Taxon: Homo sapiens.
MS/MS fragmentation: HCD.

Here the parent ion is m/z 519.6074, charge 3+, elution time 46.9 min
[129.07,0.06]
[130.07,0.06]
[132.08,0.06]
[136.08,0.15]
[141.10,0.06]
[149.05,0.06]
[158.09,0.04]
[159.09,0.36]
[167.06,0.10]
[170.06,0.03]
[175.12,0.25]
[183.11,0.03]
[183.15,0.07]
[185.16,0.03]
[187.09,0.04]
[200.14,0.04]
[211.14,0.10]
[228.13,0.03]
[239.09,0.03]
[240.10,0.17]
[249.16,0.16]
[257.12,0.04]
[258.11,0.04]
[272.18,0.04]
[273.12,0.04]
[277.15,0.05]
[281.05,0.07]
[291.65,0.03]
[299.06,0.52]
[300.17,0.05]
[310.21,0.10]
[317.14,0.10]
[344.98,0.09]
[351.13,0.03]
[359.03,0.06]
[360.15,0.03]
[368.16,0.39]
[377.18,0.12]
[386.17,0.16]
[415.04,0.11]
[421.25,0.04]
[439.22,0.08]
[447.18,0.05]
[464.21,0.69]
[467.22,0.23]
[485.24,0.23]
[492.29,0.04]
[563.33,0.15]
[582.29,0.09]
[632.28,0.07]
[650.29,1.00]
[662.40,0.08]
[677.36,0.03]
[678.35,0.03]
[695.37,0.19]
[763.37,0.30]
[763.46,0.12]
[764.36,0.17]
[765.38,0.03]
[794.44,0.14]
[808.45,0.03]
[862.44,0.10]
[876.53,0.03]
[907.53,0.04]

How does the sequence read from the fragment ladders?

The precursor at m/z 519.6074 with charge 3+ has a neutral mass of 1555.800 Da.

Reading from the C-terminal end, the y series starts at water plus a proton (19.018):
y1 175.12: +156.10 = R
y3 377.18: +202.06 = a gap that may be A + M, or D + S (this step gives no order)
y4 464.21: +87.03 = S
y5 650.29: +186.08 = W
y6 763.37: +113.08 = L/I
y7 862.44: +99.07 = V
Gap from the last y ion to MH+: 694.37 = unidentified residues

From the N-terminus, the b series, with one proton (1.007) as its origin:
b2 258.11: +257.10 = a gap that may be A + W, or C(+57.02) + P, or E + Q (this step gives no order)
b3 386.17: +128.06 = Q
b4 485.24: +99.07 = V
b5 582.29: +97.05 = P
b6 695.37: +113.08 = L/I
b7 794.44: +99.07 = V
b8 907.53: +113.09 = L/I

From these steps alone: [257.10]QVPLVLWS[202.06]R. I and L are not distinguished.

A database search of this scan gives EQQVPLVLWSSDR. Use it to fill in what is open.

EQ weighs 257.101, for the gap of 257.10.
SD weighs 202.059, for the gap of 202.06.
Peptide mass: 1555.799 Da (calculated).

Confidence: almost certain
Matched peaks: 175.12 -> y1; 377.18 -> y3; 464.21 -> y4; 650.29 -> y5; 763.37 -> y6; 862.44 -> y7; 258.11 -> b2; 386.17 -> b3; 485.24 -> b4; 582.29 -> b5; 695.37 -> b6; 794.44 -> b7; 907.53 -> b8; 158.09 -> y1-NH3; 273.12 -> y2-NH3; 360.15 -> y3-NH3; 447.18 -> y4-NH3; 632.28 -> y5-H2O; 317.14 -> y5-NH3^2; 240.10 -> b2-H2O; 368.16 -> b3-H2O; 467.22 -> b4-H2O; 677.36 -> b6-H2O; 183.15 -> internal PL-CO; 200.14 -> internal QV-CO; 211.14 -> internal PL; 228.13 -> internal QV; 257.12 -> internal QQ; 272.18 -> internal LW-CO; 300.17 -> internal LW; 310.21 -> internal VPL; 159.09 -> Imm-W